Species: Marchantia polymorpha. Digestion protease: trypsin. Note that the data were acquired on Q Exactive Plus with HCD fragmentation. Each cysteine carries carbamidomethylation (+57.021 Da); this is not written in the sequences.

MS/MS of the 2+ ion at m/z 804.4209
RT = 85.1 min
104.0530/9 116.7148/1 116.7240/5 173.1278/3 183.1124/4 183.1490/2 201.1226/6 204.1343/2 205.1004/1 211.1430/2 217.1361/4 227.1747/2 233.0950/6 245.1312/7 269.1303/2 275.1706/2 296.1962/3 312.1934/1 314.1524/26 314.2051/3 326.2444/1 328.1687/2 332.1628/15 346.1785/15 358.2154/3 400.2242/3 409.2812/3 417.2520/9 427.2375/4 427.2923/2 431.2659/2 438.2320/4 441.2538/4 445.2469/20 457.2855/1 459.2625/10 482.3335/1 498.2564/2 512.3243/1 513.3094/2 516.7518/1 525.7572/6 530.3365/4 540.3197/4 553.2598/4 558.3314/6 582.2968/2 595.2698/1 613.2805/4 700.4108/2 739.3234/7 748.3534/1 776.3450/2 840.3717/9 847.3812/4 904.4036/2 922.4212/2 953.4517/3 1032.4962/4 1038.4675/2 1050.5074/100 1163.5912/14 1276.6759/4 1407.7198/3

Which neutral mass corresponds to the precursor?
The calculation (m/z − 1.00728) × 2 returns 1606.827 Da.

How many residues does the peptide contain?
15 residues.

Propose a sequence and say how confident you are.
VTMLLPLTGEDYAGK
Assignment confidence: 99%

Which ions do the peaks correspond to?
* 104.0530 = imm. M
* 173.1278 = a2
* 183.1124 = b2-H2O
* 183.1490 = int(LP-CO)
* 201.1226 = b2
* 204.1343 = y2
* 205.1004 = int(TM-CO)
* 211.1430 = int(LP)
* 217.1361 = int(ML-CO)
* 227.1747 = int(LL)
* 233.0950 = int(TM)
* 245.1312 = int(ML)
* 275.1706 = y3
* 312.1934 = int(PLT)
* 314.1524 = b3-H2O
* 328.1687 = int(TML-H2O)
* 332.1628 = b3
* 346.1785 = int(TML)
* 358.2154 = int(MLL)
* 417.2520 = a4
* 427.2375 = b4-H2O
* 438.2320 = y4
* 445.2469 = b4
* 459.2625 = int(TMLL)
* 498.2564 = int(PLTGE)
* 516.7518 = y10-H2O 2+
* 525.7572 = y10 2+
* 530.3365 = a5
* 540.3197 = b5-H2O
* 553.2598 = y5
* 558.3314 = b5
* 582.2968 = y11 2+
* 613.2805 = int(PLTGED)
* 739.3234 = y7
* 840.3717 = y8
* 953.4517 = y9
* 1032.4962 = y10-H2O
* 1050.5074 = y10
* 1163.5912 = y11
* 1276.6759 = y12
* 1407.7198 = y13

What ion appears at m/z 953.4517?
Ion: y9. m/z: 953.4517. Corresponds to the last 9 residues (LTGEDYAGK), charge 1+.

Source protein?
Chalcone-flavonone isomerase family protein (Mp_6g05290, A0AAF6BNR7), residues 146 to 160 (other genes whose proteins hold it: 1).